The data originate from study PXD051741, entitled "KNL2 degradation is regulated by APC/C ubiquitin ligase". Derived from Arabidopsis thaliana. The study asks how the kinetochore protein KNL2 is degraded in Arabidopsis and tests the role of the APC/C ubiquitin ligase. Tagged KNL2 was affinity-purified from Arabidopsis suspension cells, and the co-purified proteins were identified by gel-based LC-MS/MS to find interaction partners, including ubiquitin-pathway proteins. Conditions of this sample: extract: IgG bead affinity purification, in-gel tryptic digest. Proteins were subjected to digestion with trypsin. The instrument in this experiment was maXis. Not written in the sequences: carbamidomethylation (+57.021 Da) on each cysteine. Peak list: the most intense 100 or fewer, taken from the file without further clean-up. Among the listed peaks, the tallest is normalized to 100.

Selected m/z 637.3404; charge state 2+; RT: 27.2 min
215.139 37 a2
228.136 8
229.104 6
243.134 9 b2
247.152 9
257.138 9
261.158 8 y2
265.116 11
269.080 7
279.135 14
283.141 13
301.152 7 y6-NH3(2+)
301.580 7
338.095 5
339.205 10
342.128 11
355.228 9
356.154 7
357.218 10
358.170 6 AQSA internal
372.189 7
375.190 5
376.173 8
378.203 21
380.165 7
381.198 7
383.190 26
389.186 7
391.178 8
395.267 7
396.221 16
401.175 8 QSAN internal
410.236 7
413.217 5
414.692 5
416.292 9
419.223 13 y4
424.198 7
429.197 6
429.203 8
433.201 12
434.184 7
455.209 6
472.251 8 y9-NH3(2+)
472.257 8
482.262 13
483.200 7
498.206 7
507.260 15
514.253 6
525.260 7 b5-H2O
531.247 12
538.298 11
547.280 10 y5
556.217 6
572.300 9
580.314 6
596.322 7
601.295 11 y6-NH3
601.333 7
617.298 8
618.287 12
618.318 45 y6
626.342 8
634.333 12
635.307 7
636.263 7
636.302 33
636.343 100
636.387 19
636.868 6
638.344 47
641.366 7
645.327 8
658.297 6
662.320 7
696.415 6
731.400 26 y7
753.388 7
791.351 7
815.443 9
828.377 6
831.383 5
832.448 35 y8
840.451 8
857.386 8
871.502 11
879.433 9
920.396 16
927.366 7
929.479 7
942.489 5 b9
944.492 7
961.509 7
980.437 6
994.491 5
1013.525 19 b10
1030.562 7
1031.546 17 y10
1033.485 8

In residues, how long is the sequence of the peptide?
It has 12 residues.

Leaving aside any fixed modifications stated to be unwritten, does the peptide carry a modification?
No, none.

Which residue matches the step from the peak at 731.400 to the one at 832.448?
A difference of 101.048 is observed; it matches threonine (T), residue mass 101.048.

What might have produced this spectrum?
EIAQTIAQSANK
How sure: very strong

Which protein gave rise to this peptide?
Prohibitin-2, mitochondrial (PHB2, Q9ZNT7), residues 254 to 265 (other genes whose proteins hold it: 1).